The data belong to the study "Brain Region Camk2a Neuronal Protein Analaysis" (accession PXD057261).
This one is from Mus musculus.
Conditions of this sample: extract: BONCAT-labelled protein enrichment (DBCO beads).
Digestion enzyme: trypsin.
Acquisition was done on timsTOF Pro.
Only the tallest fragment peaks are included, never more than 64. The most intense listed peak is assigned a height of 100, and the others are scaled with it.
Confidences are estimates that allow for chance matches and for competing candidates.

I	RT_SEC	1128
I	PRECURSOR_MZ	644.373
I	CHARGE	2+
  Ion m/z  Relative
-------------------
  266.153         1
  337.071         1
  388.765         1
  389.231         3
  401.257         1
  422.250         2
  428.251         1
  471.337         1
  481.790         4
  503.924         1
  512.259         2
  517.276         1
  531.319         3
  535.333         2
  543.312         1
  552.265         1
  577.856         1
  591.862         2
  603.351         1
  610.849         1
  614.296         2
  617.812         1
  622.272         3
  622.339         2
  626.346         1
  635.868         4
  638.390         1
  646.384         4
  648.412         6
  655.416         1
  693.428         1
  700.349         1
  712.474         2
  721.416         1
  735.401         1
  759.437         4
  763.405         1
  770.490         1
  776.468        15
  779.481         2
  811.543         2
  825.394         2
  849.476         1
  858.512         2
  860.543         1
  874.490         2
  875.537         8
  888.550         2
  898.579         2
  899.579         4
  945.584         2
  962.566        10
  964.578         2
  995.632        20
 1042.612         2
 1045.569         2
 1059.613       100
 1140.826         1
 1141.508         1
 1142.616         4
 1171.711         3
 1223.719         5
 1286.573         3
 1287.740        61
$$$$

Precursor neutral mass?
The value is 1286.731 Da, the product of (m/z − 1.00728) and 2.

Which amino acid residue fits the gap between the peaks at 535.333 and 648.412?
Measured gap 113.079 versus residue mass 113.084: a match to leucine or isoleucine (L/I).

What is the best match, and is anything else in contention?
DLPSVQLLM(ox)KK [99%]

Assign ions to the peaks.
y9 at 1059.613, parent at 1287.740, y6 at 776.468, y8 at 962.566, y7 at 875.537, y5 at 648.412, y6-NH3 at 759.437, y8 2+ at 481.790, parent-NH3 2+ at 635.868, y3 at 422.250, y6-CH4SO at 712.474, y4 at 535.333, y7-CH4SO at 811.543, y9-NH3 at 1042.612, y7-NH3 at 858.512, internal-PSVQLL at 638.390, b7-H2O at 735.401, internal-SVQL at 428.251, y10-H2O 2+ at 577.856, b8-NH3 at 849.476

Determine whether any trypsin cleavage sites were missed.
After K10; 1 in total.

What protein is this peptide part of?
Spectrin beta chain (Sptbn2, Q68FG2), residues 1519 to 1529.

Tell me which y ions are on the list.
y3, y4, y5, y6, y7, y8 and y9.